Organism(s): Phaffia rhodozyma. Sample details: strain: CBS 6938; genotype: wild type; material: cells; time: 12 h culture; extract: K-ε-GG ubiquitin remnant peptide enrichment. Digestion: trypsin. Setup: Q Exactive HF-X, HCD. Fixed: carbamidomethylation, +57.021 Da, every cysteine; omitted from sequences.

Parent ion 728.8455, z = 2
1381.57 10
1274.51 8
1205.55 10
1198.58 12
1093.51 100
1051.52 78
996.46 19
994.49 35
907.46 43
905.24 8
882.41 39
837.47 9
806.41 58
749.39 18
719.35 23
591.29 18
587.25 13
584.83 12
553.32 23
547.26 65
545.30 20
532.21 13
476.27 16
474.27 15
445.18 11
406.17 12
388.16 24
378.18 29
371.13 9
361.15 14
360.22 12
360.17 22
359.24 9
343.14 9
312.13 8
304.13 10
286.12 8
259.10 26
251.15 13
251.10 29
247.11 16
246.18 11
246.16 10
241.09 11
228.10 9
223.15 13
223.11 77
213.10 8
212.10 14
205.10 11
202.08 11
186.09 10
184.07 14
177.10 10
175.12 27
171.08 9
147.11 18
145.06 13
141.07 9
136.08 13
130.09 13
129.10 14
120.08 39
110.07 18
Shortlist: {"GSGGFGSTGGFANNVK": 0.99}
Elemental formula: C62H93N19O22 | Mass error: +1.5 ppm | Backbone bonds with an ion: 13 of 15 | From protein: Deoxyuridine 5'-triphosphate nucleotidohydrolase (A0A0F7SLC9) | Location: 138-153 | Protein's organism: Phaffia rhodozyma | Observed mass: 1455.676 Da | Order not fixed by the main ion series: G1-S2, G10-F11
Matched peaks: 120.08 is F immonium, 129.10 is y1-18, 130.09 is y1-17, 145.06 is b2, 147.11 is y1, 177.10 is int(GF-28), 184.07 is b3-18, 186.09 is int(AN), 202.08 is b3, 205.10 is int(GF), 241.09 is b4-18, 246.18 is y2, 259.10 is b4, 360.22 is y3, 378.18 is a5, 388.16 is b5-18, 406.17 is b5, 445.18 is b6-18, 474.27 is y4, 532.21 is b7-18, 545.30 is y5, 749.39 is y7, 806.41 is y8, 907.46 is y9, 994.49 is y10, 1051.52 is y11, 1198.58 is y12
Likely interfering peptide: SYNPNYQDMAVR (2+), giving 175.12 is y1, 251.10 is b2, 476.27 is y4, 591.29 is y5, 719.35 is y6, 882.41 is y7, 996.46 is y8, 1093.51 is y9